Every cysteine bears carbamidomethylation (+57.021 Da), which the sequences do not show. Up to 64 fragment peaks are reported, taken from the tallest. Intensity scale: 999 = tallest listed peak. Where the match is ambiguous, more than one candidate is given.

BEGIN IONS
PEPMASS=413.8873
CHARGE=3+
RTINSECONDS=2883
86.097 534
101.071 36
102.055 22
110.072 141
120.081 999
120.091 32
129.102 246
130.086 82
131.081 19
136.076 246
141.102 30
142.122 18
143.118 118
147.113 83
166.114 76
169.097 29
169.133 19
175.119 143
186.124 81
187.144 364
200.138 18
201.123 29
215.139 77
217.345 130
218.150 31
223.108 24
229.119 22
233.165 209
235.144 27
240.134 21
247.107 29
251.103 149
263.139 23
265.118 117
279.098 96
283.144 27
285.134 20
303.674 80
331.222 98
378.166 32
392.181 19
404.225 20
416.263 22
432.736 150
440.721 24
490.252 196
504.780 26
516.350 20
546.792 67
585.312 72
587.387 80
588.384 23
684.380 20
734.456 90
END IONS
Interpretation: FLDYVVGDRR
Confidence: 0.99
Could also be: n/a
Modifications: none
Molecular formula: C56H86N16O16
Calculated monoisotopic mass: 1238.6408 Da
Matched intensity: 59%
Backbone bonds with an ion: 5 of 9
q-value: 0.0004
Species: Streptococcus mutans
Precursor neutral mass: 1238.640 Da
Order not fixed by the main ion series: Y4-D8
Fragment matches:
175.119: y1
331.222: y2
166.114: y2 2+
432.736: y7 2+
490.252: y8 2+
546.792: y9 2+
585.312: y5-NH3
684.380: y6-NH3
233.165: a2
201.123: internal LD-CO
229.119: internal LD
235.144: internal YV-CO
251.103: internal DY-CO
263.139: internal YV
279.098: internal DY
378.166: internal DYV
392.181: internal LDY
86.097: L/I immonium
120.081: F immonium
136.076: Y immonium

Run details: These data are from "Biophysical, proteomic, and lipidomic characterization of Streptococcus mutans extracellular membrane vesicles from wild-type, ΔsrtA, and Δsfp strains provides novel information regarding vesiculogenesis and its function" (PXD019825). The specimen is from Streptococcus mutans serotype C. Sample conditions: material: cytoplasmic membrane; medium: Terleckyj defined medium; genotype: wild type. The proteins were cleaved with trypsin. Instrument of acquisition: Q Exactive HF.